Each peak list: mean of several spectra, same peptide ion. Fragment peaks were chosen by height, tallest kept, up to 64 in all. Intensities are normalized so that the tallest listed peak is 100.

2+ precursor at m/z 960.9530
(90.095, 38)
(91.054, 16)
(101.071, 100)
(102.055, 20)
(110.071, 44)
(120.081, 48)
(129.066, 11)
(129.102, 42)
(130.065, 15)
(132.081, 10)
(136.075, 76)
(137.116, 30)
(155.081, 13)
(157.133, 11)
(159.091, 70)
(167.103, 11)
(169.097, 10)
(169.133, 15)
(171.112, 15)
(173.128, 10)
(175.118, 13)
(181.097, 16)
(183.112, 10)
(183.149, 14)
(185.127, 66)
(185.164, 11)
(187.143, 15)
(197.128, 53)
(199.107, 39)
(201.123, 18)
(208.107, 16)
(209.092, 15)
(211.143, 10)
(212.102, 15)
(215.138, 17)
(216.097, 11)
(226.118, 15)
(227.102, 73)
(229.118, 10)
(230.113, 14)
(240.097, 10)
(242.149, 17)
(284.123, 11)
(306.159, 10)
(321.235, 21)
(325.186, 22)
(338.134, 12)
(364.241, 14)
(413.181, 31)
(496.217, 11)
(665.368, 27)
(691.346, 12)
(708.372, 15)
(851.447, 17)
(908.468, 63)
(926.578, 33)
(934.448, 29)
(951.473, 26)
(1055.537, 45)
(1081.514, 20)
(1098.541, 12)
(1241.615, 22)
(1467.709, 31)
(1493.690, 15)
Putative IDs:
#1 LT[Carbamyl]QPEWFGWSQEK[Carbamyl]R[Carbamyl], tentative, 55%
#2 something else, tentative, 45%
Peak identities:
(90.095, 38) <unknown>
(91.054, 16) <unknown>
(101.071, 100) <imm. Q>
(102.055, 20) <imm. E>
(110.071, 44) <unknown>
(120.081, 48) <imm. F>
(129.066, 11) <unknown>
(129.102, 42) <unknown>
(130.065, 15) <unknown>
(132.081, 10) <unknown>
(136.075, 76) <unknown>
(137.116, 30) <unknown>
(155.081, 13) <unknown>
(157.133, 11) <unknown>
(159.091, 70) <imm. W>
(167.103, 11) <unknown>
(169.097, 10) <unknown>
(169.133, 15) <unknown>
(171.112, 15) <unknown>
(173.128, 10) <unknown>
(175.118, 13) <unknown>
(181.097, 16) <unknown>
(183.112, 10) <unknown>
(183.149, 14) <unknown>
(185.127, 66) <unknown>
(185.164, 11) <unknown>
(187.143, 15) <unknown>
(197.128, 53) <unknown>
(199.107, 39) <unknown>
(201.123, 18) <unknown>
(208.107, 16) <unknown>
(209.092, 15) <unknown>
(211.143, 10) <unknown>
(212.102, 15) <unknown>
(215.138, 17) <unknown>
(216.097, 11) <unknown>
(226.118, 15) <unknown>
(227.102, 73) <unknown>
(229.118, 10) <unknown>
(230.113, 14) <unknown>
(240.097, 10) <unknown>
(242.149, 17) <unknown>
(284.123, 11) <unknown>
(306.159, 10) <unknown>
(321.235, 21) <unknown>
(325.186, 22) <unknown>
(338.134, 12) <unknown>
(364.241, 14) <unknown>
(413.181, 31) <unknown>
(496.217, 11) <unknown>
(665.368, 27) <unknown>
(691.346, 12) <unknown>
(708.372, 15) <unknown>
(851.447, 17) <unknown>
(908.468, 63) <unknown>
(926.578, 33) <unknown>
(934.448, 29) <unknown>
(951.473, 26) <unknown>
(1055.537, 45) <unknown>
(1081.514, 20) <unknown>
(1098.541, 12) <unknown>
(1241.615, 22) <unknown>
(1467.709, 31) <unknown>
(1493.690, 15) <unknown>

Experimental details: The sample under study is from Escherichia coli. Acquired with HCD fragmentation.